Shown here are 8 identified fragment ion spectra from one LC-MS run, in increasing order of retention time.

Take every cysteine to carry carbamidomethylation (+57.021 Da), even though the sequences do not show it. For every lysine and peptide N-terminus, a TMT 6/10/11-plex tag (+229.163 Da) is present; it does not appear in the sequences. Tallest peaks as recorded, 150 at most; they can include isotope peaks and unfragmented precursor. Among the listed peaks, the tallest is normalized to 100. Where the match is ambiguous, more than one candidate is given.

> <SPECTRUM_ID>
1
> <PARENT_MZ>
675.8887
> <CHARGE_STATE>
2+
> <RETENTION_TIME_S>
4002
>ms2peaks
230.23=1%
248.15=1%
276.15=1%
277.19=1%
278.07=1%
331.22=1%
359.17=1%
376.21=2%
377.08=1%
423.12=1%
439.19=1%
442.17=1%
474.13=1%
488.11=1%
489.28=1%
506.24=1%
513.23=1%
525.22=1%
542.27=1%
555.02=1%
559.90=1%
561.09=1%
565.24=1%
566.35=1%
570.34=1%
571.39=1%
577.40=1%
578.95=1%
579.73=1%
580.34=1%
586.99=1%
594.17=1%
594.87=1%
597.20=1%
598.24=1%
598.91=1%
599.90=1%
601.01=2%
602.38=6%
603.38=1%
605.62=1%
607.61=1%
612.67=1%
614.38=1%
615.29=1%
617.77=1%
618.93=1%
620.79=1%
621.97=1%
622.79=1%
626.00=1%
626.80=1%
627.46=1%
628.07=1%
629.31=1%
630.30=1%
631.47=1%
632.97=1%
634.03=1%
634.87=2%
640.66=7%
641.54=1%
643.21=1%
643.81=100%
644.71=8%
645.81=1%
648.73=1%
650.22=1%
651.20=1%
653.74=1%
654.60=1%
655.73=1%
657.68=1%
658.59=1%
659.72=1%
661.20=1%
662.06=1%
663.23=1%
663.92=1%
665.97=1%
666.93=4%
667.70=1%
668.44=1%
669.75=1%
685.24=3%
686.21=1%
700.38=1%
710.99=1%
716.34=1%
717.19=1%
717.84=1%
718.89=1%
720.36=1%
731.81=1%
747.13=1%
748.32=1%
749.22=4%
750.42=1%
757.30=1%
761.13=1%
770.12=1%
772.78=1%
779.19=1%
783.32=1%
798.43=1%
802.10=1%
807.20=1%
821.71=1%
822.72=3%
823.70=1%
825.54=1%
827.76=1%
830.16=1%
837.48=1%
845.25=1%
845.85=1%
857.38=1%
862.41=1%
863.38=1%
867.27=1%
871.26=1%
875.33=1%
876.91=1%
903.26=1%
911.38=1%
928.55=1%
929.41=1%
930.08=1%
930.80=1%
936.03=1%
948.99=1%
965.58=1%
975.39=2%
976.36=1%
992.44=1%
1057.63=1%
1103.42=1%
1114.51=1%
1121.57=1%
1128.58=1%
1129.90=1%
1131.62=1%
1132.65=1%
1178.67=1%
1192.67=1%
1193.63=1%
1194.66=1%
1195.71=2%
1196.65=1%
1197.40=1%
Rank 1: EM(ox)QDIIK
Assignment confidence: strong, 90%
Alternative assignments: none
PTMs: oxidation on M2
Monoisotopic mass: 1349.7630 Da
Matched intensity: 9%
Order not fixed by the main ion series: E1-D4
Fragment matches: y3 (602.38) | b4 (749.22) | precursor-H2O^2+ (666.93) | y1 (376.21) | y3 isotope (603.38) | y1 isotope (377.08)

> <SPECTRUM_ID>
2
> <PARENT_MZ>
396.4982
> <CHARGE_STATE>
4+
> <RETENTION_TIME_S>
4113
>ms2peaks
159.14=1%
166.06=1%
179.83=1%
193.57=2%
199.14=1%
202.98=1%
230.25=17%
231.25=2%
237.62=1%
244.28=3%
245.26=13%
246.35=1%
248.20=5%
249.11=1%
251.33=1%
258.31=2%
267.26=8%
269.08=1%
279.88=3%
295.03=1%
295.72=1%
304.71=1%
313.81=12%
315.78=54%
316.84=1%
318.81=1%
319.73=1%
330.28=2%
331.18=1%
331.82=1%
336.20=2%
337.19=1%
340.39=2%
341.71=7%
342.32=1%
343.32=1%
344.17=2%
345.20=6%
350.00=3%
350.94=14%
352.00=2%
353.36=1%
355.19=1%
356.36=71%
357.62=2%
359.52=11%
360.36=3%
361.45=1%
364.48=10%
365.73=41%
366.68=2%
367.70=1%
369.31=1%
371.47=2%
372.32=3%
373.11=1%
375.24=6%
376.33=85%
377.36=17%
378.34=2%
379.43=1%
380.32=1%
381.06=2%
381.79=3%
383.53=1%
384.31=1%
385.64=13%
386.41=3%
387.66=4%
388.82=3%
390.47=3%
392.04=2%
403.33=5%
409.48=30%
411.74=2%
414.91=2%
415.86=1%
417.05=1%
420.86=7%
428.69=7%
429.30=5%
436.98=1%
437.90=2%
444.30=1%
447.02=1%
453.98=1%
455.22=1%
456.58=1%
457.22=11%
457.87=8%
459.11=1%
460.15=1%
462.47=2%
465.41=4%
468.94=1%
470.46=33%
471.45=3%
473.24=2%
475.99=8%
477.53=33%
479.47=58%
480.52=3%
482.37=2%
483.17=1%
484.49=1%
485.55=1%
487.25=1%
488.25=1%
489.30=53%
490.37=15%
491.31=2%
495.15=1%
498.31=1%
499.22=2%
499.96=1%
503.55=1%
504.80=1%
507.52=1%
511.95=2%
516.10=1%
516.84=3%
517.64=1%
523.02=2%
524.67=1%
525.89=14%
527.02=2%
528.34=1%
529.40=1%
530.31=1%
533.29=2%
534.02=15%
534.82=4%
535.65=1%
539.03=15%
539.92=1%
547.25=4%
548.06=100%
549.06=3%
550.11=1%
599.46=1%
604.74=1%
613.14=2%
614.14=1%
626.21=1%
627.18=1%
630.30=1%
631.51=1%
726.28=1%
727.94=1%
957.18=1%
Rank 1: REDILTHLK
Assignment confidence: very strong, 99%
Alternative assignments: none
PTMs: only the fixed ones
Monoisotopic mass: 1581.9608 Da
Matched intensity: 57%
Order not fixed by the main ion series: R1-D3
Fragment matches: b7^2+ (548.06) | y1 (376.33) | b6^2+ (479.47) | b3^2+ (315.78) | y2 (489.30) | b7^3+ (365.73) | b6-H2O^2+ (470.46) | y6^2+ (477.53) | y1 isotope (377.36) | y2 isotope (490.37) | b7-H2O^2+ (539.03) | y7-H2O^2+ (525.89) | y2^2+ (245.26) | y3^2+ (313.81) | y4^2+ (364.48) | y5^2+ (420.86) | b4^2+ (372.32)

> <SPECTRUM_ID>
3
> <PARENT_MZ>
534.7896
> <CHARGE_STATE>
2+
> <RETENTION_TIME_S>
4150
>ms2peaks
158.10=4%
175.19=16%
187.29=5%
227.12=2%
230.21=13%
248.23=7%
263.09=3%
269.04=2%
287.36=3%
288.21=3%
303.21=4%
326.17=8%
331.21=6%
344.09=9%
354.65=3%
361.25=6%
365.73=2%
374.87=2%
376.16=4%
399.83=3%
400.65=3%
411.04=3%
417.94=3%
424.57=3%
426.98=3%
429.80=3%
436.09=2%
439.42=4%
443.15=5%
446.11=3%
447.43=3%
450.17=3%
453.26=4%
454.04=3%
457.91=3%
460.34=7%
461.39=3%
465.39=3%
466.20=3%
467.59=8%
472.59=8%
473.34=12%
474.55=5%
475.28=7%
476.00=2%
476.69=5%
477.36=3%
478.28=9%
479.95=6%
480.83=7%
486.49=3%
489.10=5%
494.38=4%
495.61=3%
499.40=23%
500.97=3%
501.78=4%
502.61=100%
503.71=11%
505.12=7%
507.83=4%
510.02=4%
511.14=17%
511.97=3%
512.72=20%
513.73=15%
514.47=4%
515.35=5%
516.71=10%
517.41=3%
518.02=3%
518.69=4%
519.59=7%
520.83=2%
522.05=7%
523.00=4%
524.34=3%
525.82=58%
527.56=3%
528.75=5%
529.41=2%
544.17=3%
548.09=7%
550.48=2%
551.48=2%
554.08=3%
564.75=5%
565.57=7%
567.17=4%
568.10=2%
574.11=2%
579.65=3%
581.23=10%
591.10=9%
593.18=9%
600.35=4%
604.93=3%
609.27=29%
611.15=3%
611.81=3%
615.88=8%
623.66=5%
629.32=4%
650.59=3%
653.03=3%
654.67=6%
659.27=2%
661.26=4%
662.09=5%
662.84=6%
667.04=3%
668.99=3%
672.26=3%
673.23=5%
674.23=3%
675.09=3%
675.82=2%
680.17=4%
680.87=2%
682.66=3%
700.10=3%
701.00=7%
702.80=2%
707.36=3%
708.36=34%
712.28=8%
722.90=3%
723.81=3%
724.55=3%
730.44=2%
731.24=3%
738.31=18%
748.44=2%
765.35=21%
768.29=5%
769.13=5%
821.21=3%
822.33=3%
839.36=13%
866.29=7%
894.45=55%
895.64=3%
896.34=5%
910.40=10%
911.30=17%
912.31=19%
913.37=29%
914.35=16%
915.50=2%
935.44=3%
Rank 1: TFMVGER
Assignment confidence: very strong, 99%
Alternative assignments: none
PTMs: only the fixed ones
Monoisotopic mass: 1067.5637 Da
Matched intensity: 26%
Order not fixed by the main ion series: none
Fragment matches: precursor-H2O^2+ (525.82) | b6 (894.45) | b4 (708.36) | b3 (609.27) | b5 (765.35) | y6 (738.31) | y1 (175.19) | a3 (581.23) | y5 (591.10) | y3-NH3 (344.09) | b2 (478.28) | b1 (331.21) | a1 (303.21) | b6 isotope (895.64)

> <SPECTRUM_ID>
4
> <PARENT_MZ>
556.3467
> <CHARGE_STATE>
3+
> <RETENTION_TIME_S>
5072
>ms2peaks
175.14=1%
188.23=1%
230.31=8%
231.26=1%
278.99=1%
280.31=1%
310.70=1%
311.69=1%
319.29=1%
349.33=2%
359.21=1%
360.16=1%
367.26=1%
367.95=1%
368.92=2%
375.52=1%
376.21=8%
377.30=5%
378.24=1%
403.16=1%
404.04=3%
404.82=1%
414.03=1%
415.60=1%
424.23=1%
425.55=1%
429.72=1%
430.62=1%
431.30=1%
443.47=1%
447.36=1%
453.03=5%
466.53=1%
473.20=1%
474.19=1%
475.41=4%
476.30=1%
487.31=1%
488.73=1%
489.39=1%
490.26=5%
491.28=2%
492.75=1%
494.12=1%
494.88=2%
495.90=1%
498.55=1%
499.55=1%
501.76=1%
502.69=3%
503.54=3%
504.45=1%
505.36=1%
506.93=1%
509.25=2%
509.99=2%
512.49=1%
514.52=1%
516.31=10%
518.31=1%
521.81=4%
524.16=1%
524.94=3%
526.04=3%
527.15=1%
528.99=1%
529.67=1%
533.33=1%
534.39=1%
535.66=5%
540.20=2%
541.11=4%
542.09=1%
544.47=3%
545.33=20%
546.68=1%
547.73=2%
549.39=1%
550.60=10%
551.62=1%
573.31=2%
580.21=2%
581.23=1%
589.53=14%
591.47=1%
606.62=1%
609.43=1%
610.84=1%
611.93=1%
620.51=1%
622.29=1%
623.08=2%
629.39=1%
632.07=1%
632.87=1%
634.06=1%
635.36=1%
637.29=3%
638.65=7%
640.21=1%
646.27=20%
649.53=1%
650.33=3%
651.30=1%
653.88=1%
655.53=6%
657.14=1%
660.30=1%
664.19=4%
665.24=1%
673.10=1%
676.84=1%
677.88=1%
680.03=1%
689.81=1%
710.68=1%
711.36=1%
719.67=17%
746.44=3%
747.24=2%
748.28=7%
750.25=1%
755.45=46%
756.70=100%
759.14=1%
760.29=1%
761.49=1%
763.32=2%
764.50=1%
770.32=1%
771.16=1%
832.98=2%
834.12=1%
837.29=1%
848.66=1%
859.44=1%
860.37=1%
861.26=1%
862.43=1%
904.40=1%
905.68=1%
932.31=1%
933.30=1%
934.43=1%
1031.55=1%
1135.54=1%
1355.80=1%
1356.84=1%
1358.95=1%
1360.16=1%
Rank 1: FLCIGNKK
Assignment confidence: very strong, 99%
Alternative assignments: none
PTMs: only the fixed ones
Monoisotopic mass: 1666.0209 Da
Matched intensity: 16%
Order not fixed by the main ion series: F1-L2, G5-K7
Fragment matches: b7^2+ or y7^2+ (646.27) | y6^2+ (589.53) | precursor-H2O^3+ (550.60) | y1 (376.21) | b2 (490.26) | y4^2+ (453.03) | b3 (650.33) | a1 (349.33) | y5^2+ (509.25) | b2 isotope (491.28) | b3 isotope (651.30)

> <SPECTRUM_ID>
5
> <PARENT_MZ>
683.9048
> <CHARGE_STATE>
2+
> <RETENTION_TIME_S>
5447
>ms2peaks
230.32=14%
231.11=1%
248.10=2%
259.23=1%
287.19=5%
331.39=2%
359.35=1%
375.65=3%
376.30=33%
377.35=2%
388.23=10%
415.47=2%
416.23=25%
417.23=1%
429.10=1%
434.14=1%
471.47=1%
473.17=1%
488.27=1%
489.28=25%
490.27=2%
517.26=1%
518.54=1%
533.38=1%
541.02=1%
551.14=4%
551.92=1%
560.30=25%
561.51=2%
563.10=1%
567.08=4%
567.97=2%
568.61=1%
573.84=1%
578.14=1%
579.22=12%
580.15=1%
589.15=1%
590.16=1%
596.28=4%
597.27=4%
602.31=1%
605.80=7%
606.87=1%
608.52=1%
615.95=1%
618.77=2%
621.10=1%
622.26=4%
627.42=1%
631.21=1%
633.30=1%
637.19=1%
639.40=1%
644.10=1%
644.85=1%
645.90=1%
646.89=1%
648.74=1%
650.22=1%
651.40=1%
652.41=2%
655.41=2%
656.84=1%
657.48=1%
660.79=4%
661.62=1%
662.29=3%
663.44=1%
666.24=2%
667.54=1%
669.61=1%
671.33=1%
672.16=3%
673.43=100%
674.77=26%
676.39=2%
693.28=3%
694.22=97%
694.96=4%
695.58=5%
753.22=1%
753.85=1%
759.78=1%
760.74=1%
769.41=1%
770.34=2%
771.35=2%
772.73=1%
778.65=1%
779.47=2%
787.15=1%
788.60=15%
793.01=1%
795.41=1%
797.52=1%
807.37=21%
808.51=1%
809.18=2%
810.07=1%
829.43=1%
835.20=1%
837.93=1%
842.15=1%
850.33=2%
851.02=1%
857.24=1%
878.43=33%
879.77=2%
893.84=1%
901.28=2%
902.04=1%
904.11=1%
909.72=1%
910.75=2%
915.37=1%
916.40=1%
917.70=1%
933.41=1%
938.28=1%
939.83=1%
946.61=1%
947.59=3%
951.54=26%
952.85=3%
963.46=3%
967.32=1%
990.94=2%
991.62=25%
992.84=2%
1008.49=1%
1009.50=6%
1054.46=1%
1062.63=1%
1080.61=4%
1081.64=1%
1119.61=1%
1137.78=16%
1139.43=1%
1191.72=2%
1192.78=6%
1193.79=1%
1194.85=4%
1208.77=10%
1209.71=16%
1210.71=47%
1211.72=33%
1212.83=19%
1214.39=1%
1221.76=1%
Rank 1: GEYDLALK
Assignment confidence: very strong, 99%
Alternative assignments: none
PTMs: only the fixed ones
Monoisotopic mass: 1365.7910 Da
Matched intensity: 61%
Order not fixed by the main ion series: none
Fragment matches: y4 (673.43) | b4 (694.22) | y1 (376.30) | b6 (878.43) | y6 (951.54) | precursor-H2O^2+ (674.77) | y2 (489.28) | b7 (991.62) | b2 (416.23) | y3 (560.30) | b5 (807.37) | y5 (788.60) | b3 (579.22) | a2 (388.23) | b1 (287.19) | y7 (1080.61) | a3 (551.14) | a7 (963.46) | a6 (850.33) | y5-H2O (770.34) | b4-H2O (676.39) | y1 isotope (377.35) | y2 isotope (490.27) | b2 isotope (417.23) | b3 isotope (580.15) | b5 isotope (808.51) | y7 isotope (1081.64)

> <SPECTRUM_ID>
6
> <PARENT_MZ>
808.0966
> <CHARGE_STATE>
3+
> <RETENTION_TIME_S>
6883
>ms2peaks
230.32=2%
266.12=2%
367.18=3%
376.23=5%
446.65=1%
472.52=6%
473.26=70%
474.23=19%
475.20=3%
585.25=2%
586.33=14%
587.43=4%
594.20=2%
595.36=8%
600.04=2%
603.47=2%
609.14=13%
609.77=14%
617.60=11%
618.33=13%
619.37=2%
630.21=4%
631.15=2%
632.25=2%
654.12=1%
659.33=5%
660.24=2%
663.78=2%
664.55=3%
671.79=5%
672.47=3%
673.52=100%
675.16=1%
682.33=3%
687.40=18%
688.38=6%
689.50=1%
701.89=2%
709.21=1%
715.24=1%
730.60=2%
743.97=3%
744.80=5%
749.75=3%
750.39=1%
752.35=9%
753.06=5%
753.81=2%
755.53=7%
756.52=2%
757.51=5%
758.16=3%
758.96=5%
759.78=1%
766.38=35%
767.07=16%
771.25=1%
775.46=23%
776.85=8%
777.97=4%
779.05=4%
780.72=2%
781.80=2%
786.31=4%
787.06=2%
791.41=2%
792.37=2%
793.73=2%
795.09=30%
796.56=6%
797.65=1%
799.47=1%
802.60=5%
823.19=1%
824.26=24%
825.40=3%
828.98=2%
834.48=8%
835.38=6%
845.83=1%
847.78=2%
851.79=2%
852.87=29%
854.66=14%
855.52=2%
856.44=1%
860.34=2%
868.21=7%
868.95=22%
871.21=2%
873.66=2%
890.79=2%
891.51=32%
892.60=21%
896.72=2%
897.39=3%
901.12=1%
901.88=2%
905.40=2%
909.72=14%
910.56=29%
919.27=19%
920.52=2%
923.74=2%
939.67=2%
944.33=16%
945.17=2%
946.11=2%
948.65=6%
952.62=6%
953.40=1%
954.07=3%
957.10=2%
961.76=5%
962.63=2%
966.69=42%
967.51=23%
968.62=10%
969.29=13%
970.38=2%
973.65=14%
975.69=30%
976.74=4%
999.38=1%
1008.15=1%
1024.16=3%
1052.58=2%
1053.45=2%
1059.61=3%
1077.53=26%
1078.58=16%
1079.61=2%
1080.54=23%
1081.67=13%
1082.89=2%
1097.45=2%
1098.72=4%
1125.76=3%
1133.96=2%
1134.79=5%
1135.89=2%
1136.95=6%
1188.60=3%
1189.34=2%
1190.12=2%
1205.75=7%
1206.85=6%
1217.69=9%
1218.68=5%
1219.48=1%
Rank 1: GTACFGSGLHQWGFTIPK
Assignment confidence: very strong, 99%
Alternative assignments: none
PTMs: only the fixed ones
Monoisotopic mass: 2421.2669 Da
Matched intensity: 51%
Order not fixed by the main ion series: G1-L9
Fragment matches: b11^2+ (673.52) | y2 (473.26) | b16-H2O^2+ (966.69) | b5 or b12^2+ (766.38) | y6 (891.51) | b16^2+ (975.69) | b13^2+ (795.09) | y7 (1077.53) | b9 (1080.54) | y6 isotope (892.60) | b15^2+ (919.27) | y2 isotope (474.23) | y4 (687.40) | y7 isotope (1078.58) | y3 (586.33) | b10^2+ (609.77) | y15-H2O^2+ (973.65) | b9 isotope (1081.67) | b10 (1217.69) | y5 (834.48) | y8 (1205.75) | y4 isotope (688.38) | y8 isotope (1206.85) | y1 (376.23) | b10 isotope (1218.68) | y3 isotope (587.43) | y8-NH3 (1188.60) | b17^2+ (1024.16)

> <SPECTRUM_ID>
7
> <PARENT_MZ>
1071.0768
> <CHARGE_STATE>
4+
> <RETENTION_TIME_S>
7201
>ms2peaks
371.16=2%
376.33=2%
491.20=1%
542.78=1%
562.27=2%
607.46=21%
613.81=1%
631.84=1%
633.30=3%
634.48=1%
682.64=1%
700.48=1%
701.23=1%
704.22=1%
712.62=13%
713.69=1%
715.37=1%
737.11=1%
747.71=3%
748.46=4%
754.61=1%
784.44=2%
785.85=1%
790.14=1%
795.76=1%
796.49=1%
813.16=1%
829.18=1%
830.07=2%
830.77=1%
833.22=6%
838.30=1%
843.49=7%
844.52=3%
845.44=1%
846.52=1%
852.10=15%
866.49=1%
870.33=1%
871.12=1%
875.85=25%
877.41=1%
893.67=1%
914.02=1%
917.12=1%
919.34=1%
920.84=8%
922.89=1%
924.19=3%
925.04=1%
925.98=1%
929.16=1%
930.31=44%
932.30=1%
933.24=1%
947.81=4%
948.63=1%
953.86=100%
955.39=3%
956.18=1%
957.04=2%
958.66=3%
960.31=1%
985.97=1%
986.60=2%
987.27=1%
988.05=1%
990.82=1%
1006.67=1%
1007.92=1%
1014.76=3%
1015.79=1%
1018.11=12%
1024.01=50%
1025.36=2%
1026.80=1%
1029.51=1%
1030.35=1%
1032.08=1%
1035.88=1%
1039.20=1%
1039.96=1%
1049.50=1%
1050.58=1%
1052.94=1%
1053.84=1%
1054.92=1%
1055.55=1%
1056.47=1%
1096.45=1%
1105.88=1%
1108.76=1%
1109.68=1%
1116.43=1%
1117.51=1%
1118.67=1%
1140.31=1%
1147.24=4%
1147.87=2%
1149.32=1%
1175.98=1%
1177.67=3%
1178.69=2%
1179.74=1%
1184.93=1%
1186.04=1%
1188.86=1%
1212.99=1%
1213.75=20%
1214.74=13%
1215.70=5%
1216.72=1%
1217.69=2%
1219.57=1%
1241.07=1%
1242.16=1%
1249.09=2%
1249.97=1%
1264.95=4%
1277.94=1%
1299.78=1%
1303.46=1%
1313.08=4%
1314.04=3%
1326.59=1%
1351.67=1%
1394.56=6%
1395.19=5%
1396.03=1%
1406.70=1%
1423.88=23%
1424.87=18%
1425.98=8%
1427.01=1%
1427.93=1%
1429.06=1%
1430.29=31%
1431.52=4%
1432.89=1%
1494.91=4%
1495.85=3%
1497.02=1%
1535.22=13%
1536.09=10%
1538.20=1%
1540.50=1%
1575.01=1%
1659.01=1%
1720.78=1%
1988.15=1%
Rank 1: KQTMPAFHPELVAAETSAQGAYAPIPSADPIAADK
Assignment confidence: very strong, 99%
Alternative assignments: none
PTMs: only the fixed ones
Monoisotopic mass: 4280.2760 Da
Matched intensity: 66%
Order not fixed by the main ion series: K1-A13, A14-G20, P24-I25, P26-A28, P30-I31, A33-D34
Fragment matches: b23^3+ (953.86) | b25^3+ (1024.01) | b22^3+ (930.31) | b21^3+ (875.85) | y12 (1423.88) | y10^2+ (607.46) | y10 (1213.75) | y12 isotope (1424.87) | b20^3+ (852.10) | b25^2+ (1535.22) | y12^2+ (712.62) | y10 isotope (1214.74) | y6 (843.49) | b22^2+ (1394.56) | b21^2+ (1313.08) | y13 (1494.91) | b29^3+ (1147.24) | y4 (633.30) | b13^2+ (955.39) | y6 isotope (844.52) | y7 (958.66) | y13 isotope (1495.85) | y3 (562.27) | y1 (376.33) | y4 isotope (634.48)

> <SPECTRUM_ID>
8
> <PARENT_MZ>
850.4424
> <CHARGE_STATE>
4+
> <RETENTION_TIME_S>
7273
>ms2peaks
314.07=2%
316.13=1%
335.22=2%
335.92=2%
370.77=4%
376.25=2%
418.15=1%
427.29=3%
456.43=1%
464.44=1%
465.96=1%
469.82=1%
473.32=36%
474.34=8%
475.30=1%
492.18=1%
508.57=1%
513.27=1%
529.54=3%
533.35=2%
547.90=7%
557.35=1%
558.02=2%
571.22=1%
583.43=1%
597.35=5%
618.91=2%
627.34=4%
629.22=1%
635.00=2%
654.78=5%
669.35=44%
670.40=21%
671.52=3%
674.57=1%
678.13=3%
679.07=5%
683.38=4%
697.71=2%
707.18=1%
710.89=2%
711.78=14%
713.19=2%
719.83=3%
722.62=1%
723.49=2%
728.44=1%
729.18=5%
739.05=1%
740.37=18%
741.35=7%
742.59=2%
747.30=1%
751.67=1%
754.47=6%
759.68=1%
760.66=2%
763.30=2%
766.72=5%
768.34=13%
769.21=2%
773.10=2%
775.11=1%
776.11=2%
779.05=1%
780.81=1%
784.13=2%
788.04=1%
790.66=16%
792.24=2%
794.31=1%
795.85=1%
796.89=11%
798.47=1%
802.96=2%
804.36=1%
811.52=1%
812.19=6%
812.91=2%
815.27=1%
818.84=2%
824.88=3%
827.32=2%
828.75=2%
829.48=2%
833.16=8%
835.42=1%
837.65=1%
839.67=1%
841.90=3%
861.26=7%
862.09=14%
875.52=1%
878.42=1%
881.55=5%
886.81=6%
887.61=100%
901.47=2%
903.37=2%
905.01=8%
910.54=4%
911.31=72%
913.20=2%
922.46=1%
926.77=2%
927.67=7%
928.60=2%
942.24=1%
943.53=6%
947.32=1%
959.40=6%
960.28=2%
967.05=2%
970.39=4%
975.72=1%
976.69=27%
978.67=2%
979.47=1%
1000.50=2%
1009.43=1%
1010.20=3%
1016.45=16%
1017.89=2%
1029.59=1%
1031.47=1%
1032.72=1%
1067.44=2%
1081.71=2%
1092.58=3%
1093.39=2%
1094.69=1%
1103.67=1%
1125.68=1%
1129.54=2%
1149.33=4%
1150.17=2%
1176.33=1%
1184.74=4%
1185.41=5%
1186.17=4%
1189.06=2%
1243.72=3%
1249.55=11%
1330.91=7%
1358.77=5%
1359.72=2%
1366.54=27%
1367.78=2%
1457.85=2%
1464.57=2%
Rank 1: SFSTPHGGGGPGSGPIVMSDELAQYAPVPK
Assignment confidence: very strong, 99%
Alternative assignments: none
PTMs: only the fixed ones
Monoisotopic mass: 3397.7382 Da
Matched intensity: 20%
Order not fixed by the main ion series: S1-G7, G8-S19, D20-E21, L22-A23, Q24-Y25, P27-V28, P29-K30
Fragment matches: y4 (669.35) | y2 (473.32) | y4 isotope (670.40) | y5 (740.37) | y2 isotope (474.34) | y5 isotope (741.35) | b7 (943.53) | b23^2+ (1184.74) | y5^2+ (370.77) | b19^2+ (970.39) | b21^2+ (1092.58) | y4^2+ (335.22)

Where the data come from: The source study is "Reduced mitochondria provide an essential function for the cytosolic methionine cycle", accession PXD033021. Organism(s): Paratrimastix pyriformis. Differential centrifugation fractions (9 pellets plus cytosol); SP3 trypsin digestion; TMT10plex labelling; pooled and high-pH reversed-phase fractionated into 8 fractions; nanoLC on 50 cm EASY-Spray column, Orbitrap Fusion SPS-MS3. Sample conditions: material: cells; tmt channels: differential centrifugation subcellular fractions (LOPIT). Proteolysis was carried out with trypsin. The instrument in this experiment was Orbitrap Fusion; ions were fragmented by CID. Fragment masses are of low resolution, good to about 0.5 m/z.